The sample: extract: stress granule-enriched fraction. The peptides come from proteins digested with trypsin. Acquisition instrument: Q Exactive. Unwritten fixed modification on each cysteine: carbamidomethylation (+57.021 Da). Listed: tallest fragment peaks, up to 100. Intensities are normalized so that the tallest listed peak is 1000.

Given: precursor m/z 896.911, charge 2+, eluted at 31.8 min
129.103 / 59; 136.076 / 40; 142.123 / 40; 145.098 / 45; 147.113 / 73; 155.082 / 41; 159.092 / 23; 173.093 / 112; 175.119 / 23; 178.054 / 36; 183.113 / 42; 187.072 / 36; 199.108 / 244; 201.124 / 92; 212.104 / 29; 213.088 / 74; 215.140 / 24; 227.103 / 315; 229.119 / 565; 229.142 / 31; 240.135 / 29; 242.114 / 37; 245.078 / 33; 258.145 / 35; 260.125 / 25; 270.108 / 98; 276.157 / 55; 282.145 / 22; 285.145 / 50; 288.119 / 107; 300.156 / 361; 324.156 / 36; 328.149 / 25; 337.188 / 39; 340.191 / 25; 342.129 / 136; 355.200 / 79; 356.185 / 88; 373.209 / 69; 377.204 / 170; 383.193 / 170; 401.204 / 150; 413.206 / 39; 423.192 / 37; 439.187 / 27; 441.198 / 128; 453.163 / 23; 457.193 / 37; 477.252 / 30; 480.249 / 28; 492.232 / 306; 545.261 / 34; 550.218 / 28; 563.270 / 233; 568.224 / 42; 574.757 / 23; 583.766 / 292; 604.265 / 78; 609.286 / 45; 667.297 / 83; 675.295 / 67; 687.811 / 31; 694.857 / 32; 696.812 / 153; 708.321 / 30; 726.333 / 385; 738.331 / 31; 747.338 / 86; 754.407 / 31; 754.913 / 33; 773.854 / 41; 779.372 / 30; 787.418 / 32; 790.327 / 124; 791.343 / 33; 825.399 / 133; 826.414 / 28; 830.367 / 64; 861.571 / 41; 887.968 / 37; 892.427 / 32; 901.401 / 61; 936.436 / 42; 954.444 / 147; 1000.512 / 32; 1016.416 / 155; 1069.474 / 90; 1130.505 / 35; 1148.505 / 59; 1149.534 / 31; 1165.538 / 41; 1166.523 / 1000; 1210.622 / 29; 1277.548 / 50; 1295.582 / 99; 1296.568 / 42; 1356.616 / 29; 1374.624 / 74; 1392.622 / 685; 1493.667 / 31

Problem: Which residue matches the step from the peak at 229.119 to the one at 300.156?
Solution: Delta = 71.037; match: alanine (A) (residue mass 71.037).

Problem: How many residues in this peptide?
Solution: It contains 16 residues.

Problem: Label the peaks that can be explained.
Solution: y(1)-H2O+ at 129.10, immonium Y at 136.08, int. AT-CO at 145.10, y(1)+ at 147.11, int. AT-H2O at 155.08, int. AT at 173.09, int. DA at 187.07, int. TP at 199.11, a(2)+ at 201.12, int. PD at 213.09, int. PE at 227.10, b(2)+ at 229.12, int. DE at 245.08, y(2)-H2O+ at 258.15, int. DAT-H2O at 270.11, y(2)+ at 276.16, b(3)-H2O+ at 282.15, int. DAT at 288.12, b(3)+ at 300.16, int. PEP at 324.16, int. TPE at 328.15, int. EPD at 342.13, a(4)+ at 373.21, y(3)+ at 377.20, b(4)-H2O+ at 383.19, b(4)+ at 401.20, int. PDEV at 441.20, b(5)-H2O+ at 480.25, y(4)+ at 492.23, y(5)-H2O+ at 545.26, y(5)+ at 563.27, int. PEPDE at 568.22, y(10)-H2O++ at 574.76, y(10)++ at 583.77, int. PDEVY at 604.27, b(6)-H2O+ at 609.29, int. PEPDEV at 667.30, y(12)-H2O++ at 687.81, y(12)++ at 696.81, y(6)-H2O+ at 708.32, y(6)+ at 726.33, y(13)-H2O++ at 738.33, y(13)++ at 747.34, y(14)-H2O++ at 773.85, y(7)+ at 825.40, y(8)-H2O+ at 936.44, y(8)+ at 954.44, y(9)+ at 1069.47, y(10)-H2O+ at 1148.51, y(10)+ at 1166.52, y(11)-H2O+ at 1277.55, y(12)+ at 1392.62, y(13)+ at 1493.67

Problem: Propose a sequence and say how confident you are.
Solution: LDATPEPDEVYAN[+0.9840]TEK
Estimated confidence: confident, 99%

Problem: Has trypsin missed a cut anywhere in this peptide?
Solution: None present.

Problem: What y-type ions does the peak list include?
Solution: y1, y2, y3, y4, y5, y6, y7, y8, y9, y10, y12 and y13.

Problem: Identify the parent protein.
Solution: Uridylate kinase (FUG_LOCUS425948, A0A679NCY0, Gibberella zeae), residues 240 to 255.